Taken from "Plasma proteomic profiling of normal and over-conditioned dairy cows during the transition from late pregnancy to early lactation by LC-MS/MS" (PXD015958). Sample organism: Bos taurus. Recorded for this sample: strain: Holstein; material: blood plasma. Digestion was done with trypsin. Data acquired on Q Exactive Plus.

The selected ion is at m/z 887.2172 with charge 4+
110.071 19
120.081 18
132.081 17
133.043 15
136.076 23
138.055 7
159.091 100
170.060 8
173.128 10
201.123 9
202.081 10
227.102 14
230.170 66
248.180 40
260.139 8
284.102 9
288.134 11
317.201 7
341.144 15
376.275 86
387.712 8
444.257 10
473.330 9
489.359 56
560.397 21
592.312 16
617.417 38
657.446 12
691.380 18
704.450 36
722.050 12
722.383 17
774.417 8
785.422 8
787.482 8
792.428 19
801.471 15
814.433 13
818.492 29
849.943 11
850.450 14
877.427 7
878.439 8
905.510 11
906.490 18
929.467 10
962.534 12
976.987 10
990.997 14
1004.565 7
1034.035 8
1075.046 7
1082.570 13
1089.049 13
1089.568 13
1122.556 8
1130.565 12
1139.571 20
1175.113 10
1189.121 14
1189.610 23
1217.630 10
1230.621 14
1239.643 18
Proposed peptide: (+229.16)-SSSTVTLGC(+57.02)LVSSYM(+15.99)PEPVTVTWNSGALK(+229.16), 90%
Modifications: a TMT 6/10/11-plex tag on the N-terminus, carbamidomethylation on C9, oxidation on M15 and a TMT 6/10/11-plex tag on K29
Elemental formula: C150[13C]8H255N35[15N]2O50S2
Calculated mass: 3544.8199 Da
Precursor mass error: +5.6 ppm
Share of listed intensity explained: 58%
Bonds covered: 14 of 28
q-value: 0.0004
Observed mass: 3544.840 Da
Order taken from the database: S2-T4, L10-T22
Peaks accounted for: y1 at 376.28, y2 at 489.36, y3 at 560.40, y4 at 617.42, y5 at 704.45, y6 at 818.49, y7 at 1004.57, b1 at 317.20, b4 at 592.31, b5 at 691.38, b6 at 792.43, b7 at 905.51, b8 at 962.53, b9 at 1122.56, y6-NH3 at 801.47, b6-H2O at 774.42, b10-H2O at 1217.63, int. TV-CO at 173.13, int. TV at 201.12, int. NS at 202.08, int. PE at 227.10, int. TW-CO at 260.14, int. TW at 288.13, C(cam) immonium at 133.04, Y immonium at 136.08, W immonium at 159.09, cleaved tag at 230.17